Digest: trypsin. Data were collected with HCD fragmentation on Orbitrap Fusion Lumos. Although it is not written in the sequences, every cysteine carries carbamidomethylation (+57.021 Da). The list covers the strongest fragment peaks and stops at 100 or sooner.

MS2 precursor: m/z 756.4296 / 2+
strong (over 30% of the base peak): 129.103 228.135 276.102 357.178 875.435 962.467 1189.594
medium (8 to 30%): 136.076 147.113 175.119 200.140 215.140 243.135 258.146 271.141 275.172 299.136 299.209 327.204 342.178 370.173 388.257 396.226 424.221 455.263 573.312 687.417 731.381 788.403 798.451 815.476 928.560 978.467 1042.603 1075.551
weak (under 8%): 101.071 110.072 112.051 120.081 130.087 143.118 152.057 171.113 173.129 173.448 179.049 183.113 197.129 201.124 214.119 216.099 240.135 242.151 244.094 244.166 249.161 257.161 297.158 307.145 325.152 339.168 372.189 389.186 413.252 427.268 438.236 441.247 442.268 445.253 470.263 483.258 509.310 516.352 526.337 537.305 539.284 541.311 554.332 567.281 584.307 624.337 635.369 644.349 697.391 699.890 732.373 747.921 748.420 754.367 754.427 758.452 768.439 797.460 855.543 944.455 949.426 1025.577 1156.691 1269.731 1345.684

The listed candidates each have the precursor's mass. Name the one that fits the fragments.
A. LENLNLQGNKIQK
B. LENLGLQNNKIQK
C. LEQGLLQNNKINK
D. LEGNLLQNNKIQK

Selected: A, LENLNLQGNKIQK. Matched b and y fragment ions: 16 for A, 12 for B, 5 for C and 9 for D.

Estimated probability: 99%
Matched peaks:
* 101.071 = imm Q
* 129.103 = y1-H2O+
* 130.087 = y1-NH3+
* 147.113 = y1+
* 215.140 = a2+
* 243.135 = b2+
* 257.161 = y2-H2O+
* 258.146 = y2-NH3+
* 275.172 = y2+
* 339.168 = b3-H2O+
* 342.178 = int NLN
* 357.178 = b3+
* 388.257 = y3+
* 413.252 = int GNKI
* 442.268 = a4+
* 455.263 = int NLNL
* 470.263 = b4+
* 516.352 = y4+
* 567.281 = b5-NH3+
* 584.307 = b5+
* 635.369 = y11++
* 687.417 = y6+
* 697.391 = b6+
* 699.890 = y12++
* 747.921 = prec-NH3++
* 748.420 = prec-NH3++ 13C
* 798.451 = y7-NH3+
* 815.476 = y7+
* 928.560 = y8+
* 1025.577 = y9-NH3+
* 1042.603 = y9+
* 1269.731 = y11+